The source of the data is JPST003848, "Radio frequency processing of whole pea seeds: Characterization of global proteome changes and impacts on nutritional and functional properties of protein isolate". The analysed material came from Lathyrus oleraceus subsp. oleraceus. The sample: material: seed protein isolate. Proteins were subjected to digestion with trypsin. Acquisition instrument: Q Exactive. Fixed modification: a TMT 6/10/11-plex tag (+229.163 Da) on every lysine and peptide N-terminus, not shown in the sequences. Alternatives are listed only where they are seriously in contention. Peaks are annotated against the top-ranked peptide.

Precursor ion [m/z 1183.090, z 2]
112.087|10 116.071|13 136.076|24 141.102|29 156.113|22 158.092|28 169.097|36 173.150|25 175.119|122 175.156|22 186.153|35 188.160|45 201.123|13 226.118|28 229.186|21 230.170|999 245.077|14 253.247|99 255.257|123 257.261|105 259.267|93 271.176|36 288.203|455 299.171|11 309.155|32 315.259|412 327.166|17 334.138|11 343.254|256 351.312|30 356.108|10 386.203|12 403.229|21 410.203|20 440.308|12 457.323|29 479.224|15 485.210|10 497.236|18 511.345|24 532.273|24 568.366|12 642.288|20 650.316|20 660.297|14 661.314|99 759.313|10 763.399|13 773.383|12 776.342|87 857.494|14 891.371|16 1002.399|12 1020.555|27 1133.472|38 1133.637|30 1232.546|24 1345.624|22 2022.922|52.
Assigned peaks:
y1+ 175.12
y2+ 288.20
y3+ 403.23
y4+ 532.27
y5+ 661.31
y6+ 776.34
y7+ 891.37
y9+ 1133.47
y10+ 1232.55
y11+ 1345.62
y18+ 2022.92
b1+ 343.25
b2+ 440.31
b3+ 511.35
b4+ 568.37
b7+ 857.49
b8+ 1020.56
b9+ 1133.64
y1-NH3+ 158.09
y2-NH3+ 271.18
y3-NH3+ 386.20
y6-NH3+ 759.31
y8-NH3+ 1002.40
a1+ 315.26
int. PA-CO 141.10
int. PA 169.10
int. PAG 226.12
int. DE 245.08
int. PAGT 327.17
Imm-R-NH3 112.09
Imm-Y 136.08
cleaved tag 230.17
Best hit: IPAGTTSYLVNQDDEEDLR, probability 0.50; or LPAGTTSYLVNQDDEEDLR, probability 0.50
Neutral mass: 2364.165 Da